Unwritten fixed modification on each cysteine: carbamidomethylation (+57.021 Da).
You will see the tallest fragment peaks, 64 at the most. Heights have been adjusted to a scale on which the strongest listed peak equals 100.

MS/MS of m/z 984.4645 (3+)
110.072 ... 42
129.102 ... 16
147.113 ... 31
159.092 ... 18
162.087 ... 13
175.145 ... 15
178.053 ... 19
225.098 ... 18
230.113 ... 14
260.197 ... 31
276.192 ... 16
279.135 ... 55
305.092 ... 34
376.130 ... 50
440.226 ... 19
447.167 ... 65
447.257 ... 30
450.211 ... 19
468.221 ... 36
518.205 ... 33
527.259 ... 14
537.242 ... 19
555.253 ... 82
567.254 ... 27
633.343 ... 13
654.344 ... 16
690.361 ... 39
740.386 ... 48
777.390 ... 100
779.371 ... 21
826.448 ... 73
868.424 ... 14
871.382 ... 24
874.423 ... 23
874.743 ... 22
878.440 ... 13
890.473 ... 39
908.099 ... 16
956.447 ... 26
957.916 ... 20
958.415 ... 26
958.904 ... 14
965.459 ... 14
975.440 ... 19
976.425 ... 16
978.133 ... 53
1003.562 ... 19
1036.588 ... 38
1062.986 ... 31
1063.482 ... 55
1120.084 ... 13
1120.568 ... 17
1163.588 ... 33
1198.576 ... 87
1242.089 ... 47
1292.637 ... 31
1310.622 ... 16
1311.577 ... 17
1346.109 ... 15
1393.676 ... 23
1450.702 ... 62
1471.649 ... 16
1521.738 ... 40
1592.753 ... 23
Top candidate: SAATHSPMMQVASGN[Deamidated]GDRDPLPPGWEIK with an M+1 precursor, probable
Modifications: deamidation on N15 | Chemical formula: C126H196N36O42S2 | Theoretical neutral mass: 2949.3749 Da | Share of listed intensity explained: 46% | Bond coverage: 9 of 27 | Protein: BAG family molecular chaperone regulator 3 (BAG3, O95817) | Organism: Homo sapiens | Observed mass: 2950.372 Da (M+1 peak) | Residues the ladder does not order: S1-A3, P7-N15, G16-D19, P20-L21, P22-E26
Labelled peaks:
1198.576	y22(2+)
555.253	b6
826.448	y7
1063.482	b21(2+) iso1
978.133	p-18(3+)
740.386	y13(2+)
1242.089	y23(2+)
110.072	H immonium
1036.588	y9
468.221	b5
1062.986	b21(2+)
260.197	y2
147.113	y1
567.254	internal PPGWE
958.415	b19(2+) iso1
957.916	b19(2+)
440.226	a5
450.211	b5-18
537.242	b6-18
159.092	W immonium
129.102	y1-18
1310.622	y24(2+)
1471.649	b15
1346.109	b26(2+)
230.113	b3
527.259	a6

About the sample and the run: In terms of species, the sample is from Homo sapiens. Conditions of this sample: strain: HEK293; material: cells; genotype: BAG3-FLAG + CaMKIIβ(D-S)-Myc overexpression; extract: anti-FLAG immunoprecipitate, BAG3 gel band, trypsin digest. Digestion was done with trypsin. Note that the data were acquired on Q Exactive with HCD fragmentation.